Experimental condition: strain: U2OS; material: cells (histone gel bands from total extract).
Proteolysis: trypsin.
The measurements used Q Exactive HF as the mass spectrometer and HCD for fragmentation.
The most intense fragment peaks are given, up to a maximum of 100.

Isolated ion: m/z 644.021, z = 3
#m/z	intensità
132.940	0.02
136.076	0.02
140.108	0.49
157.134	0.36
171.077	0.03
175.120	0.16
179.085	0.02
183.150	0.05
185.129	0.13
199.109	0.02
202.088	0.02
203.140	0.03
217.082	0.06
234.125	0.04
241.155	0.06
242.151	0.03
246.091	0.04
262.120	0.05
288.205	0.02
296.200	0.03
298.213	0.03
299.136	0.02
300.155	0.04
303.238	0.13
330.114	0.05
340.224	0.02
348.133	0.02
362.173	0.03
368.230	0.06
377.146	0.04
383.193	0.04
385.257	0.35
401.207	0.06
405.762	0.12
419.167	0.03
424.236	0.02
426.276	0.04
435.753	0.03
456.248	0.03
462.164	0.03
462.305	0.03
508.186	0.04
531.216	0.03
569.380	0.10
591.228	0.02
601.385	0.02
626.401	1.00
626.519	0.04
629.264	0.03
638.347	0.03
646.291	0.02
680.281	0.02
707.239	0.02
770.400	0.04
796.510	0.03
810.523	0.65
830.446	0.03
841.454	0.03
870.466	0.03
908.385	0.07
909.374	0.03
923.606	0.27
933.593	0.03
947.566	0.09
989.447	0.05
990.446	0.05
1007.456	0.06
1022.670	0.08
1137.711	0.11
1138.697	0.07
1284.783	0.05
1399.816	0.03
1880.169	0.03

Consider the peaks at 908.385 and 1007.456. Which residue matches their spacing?
The separation is 99.071, consistent with valine (V) at residue mass 99.068.

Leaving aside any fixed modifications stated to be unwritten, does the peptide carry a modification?
Yes; propionylation on K11 and propionylation on K13.

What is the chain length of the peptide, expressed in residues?
16 residues.

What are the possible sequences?
ALDTMNFDVIK[Propionyl]GK[Propionyl]PIR - 90%

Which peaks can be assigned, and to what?
157.13  a2
175.12  y1
185.13  b2
217.08  int(DT)
234.13  int(NF-CO)
242.15  int(K[Propionyl]G)
246.09  int(MN)
262.12  int(NF)
288.21  y2
298.21  int(IK[Propionyl])
300.16  b3
362.17  int(FDV)
368.23  y3-NH3
377.15  int(NFD)
383.19  b4-H2O
385.26  y3
401.21  b4
405.76  y6^2
426.28  int(K[Propionyl]GK[Propionyl])
462.16  int(DTMN)
462.31  y7^2
508.19  int(MNFD)
569.38  y4
626.40  y5
629.26  b6-NH3
638.35  parent-NH3^3
646.29  b6
810.52  y6
908.39  b8
923.61  y7
989.45  b9-H2O
990.45  b9-H2O 13C
1007.46  b9
1022.67  y8
1137.71  y9
1284.78  y10

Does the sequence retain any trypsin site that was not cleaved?
No site was missed.